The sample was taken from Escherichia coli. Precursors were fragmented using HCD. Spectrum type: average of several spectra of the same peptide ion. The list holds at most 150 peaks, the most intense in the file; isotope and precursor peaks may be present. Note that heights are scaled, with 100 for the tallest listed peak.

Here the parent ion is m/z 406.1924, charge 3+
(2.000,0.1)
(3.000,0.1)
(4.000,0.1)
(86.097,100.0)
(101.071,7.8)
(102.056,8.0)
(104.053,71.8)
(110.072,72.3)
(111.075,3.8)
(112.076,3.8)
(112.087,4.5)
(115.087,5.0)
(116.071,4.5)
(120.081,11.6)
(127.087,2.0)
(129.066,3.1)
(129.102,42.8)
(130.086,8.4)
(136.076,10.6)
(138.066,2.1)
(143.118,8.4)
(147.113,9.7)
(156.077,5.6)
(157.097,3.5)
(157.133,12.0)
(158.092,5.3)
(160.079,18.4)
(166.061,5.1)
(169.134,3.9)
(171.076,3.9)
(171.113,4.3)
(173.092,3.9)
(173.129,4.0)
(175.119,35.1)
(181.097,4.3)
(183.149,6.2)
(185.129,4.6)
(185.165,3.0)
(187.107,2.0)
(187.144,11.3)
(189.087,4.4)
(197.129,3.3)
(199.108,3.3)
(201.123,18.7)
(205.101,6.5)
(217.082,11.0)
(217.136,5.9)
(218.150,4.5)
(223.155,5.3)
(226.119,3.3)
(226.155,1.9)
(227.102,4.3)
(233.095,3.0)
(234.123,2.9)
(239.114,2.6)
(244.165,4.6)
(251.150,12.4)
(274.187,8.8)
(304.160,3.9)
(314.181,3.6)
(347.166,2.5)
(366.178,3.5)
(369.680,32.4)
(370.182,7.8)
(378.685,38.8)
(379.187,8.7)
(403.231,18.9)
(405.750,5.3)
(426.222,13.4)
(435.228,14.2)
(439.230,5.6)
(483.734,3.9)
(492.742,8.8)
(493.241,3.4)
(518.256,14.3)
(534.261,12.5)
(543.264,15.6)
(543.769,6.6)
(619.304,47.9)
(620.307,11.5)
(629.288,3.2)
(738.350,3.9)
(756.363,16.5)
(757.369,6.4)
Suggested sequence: MTDLHTDVER, 0.99
Calculated mass: 1215.5554 Da
Protein match: Tyrosine recombinase XerC (xerC, P0A8P6)
Protein positions: 1-10
Order taken from the database: none
Peaks accounted for: {"86.10": "immonium L/I", "102.06": "immonium E", "104.05": "immonium M", "110.07": "immonium H", "111.08": "immonium H M+1", "112.09": "immonium R-NH3", "158.09": "y1-NH3", "175.12": "y1", "189.09": "internal-TD-CO", "205.10": "a2", "217.08": "internal-TD", "223.16": "internal-LH-CO", "233.10": "b2", "239.11": "internal-HT", "251.15": "internal-LH", "304.16": "y2", "366.18": "internal-DLH", "369.68": "y6-H2O^2", "370.18": "y6-H2O^2 M+1", "378.69": "y6^2", "379.19": "y6^2 M+1", "403.23": "y3", "426.22": "y7-H2O^2", "435.23": "y7^2", "483.73": "y8-H2O^2", "492.74": "y8^2", "493.24": "y8^2 M+1", "518.26": "y4", "534.26": "y9-H2O^2", "543.26": "y9^2", "543.77": "y9^2 M+1", "619.30": "y5", "620.31": "y5 M+1", "738.35": "y6-H2O", "756.36": "y6", "757.37": "y6 M+1"}